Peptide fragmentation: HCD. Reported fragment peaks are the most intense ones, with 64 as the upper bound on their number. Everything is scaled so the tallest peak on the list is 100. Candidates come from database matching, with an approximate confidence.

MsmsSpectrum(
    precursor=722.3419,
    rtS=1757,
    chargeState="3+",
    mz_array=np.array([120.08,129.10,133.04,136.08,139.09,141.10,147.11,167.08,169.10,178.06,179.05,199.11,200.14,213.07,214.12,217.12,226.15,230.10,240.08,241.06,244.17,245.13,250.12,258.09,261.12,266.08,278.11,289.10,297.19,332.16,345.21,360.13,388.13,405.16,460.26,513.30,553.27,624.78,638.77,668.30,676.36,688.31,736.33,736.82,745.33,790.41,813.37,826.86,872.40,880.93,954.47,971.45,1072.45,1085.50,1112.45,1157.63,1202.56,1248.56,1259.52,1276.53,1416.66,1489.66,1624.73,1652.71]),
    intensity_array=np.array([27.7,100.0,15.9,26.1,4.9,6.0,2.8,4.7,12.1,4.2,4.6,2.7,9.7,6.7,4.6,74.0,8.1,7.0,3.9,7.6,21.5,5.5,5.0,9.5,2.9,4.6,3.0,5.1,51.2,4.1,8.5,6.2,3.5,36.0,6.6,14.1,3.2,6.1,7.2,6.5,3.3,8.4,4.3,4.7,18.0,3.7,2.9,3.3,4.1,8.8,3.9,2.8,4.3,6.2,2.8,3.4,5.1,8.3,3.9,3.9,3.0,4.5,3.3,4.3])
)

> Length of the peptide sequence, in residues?
A total of 19 residues.

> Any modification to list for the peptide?
Yes. What should be reported: carbamidomethylation on C1 and deamidation on N9.

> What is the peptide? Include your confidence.
C[Carbamidomethyl]PFPSRPDN[Deamidated]GFVNYPAKPT, firm

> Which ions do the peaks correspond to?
{"y2": 217.12, "int(PAK)": 297.19, "b3": 405.16, "immonium F": 120.08, "immonium Y": 136.08, "b13^2+": 745.33, "a1": 133.04, "y5": 513.30, "int(PA)": 169.10, "int(AK)": 200.14, "b2": 258.09, "y16^2+": 880.93, "y3": 345.21, "b12^2+": 688.31, "int(KP)": 226.15, "b11^2+": 638.77, "a2": 230.10, "int(YPAK)": 460.26, "int(PSRPDN[Deamidated])": 668.30, "int(PA-CO)": 141.10, "int(PF)": 245.13, "int(NY-CO)": 250.12, "b13-H2O^2+ iso1": 736.82, "int(VN)": 214.12, "b13": 1489.66, "b9": 1072.45, "b14": 1652.71, "b13-H2O^2+": 736.33, "int(FPS)": 332.16, "b2-H2O": 240.08, "b11-NH3": 1259.52, "b11": 1276.53, "y17^2+": 954.47, "y7": 790.41, "y6": 676.36, "b14^2+": 826.86, "int(PSRPD)": 553.27, "int(NY)": 278.11, "int(YP)": 261.12, "b10-NH3": 1112.45, "y2-H2O": 199.11}